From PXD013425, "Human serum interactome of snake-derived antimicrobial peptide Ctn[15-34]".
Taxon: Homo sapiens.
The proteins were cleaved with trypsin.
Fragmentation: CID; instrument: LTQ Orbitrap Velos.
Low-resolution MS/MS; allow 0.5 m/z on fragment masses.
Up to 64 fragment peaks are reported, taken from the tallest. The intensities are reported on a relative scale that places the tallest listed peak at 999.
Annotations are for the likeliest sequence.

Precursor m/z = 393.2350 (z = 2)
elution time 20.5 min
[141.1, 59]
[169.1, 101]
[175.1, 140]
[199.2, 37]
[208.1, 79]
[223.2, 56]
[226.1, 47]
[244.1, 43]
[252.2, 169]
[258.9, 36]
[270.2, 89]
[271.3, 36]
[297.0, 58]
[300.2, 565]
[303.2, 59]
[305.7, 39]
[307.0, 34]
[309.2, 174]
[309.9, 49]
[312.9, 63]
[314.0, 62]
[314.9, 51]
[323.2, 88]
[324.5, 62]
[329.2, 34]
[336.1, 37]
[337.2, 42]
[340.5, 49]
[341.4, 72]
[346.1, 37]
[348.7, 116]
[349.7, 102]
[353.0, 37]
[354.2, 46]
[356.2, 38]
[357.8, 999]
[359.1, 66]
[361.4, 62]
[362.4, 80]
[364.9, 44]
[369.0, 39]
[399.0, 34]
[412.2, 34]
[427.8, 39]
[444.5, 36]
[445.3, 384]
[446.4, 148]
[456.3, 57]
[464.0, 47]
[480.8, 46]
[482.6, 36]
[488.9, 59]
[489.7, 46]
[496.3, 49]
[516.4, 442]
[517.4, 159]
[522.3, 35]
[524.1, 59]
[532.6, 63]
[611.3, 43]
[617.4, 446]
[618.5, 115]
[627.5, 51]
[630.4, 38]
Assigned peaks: 175.1 -> y(1)+ | 303.2 -> y(2)+ | 445.3 -> y(4)+ | 516.4 -> y(5)+ | 617.4 -> y(6)+ | 309.2 -> y(6)++ | 357.8 -> y(7)++ | 169.1 -> b(2)+ | 270.2 -> b(3)+ | 412.2 -> b(5)+ | 611.3 -> b(7)+ | 300.2 -> y(6)-H2O++ | 252.2 -> b(3)-H2O+ | 323.2 -> b(4)-H2O+ | 446.4 -> y(4)+ 13C | 517.4 -> y(5)+ 13C | 618.5 -> y(6)+ 13C
Top candidate: APTAAAKR - 99%
Elemental formula: C33H60N12O10 | Monoisotopic mass: 784.4555 Da | Explained intensity: 63% | Backbone bonds with an ion: 7 of 7 | Termini: one end was not made by the enzyme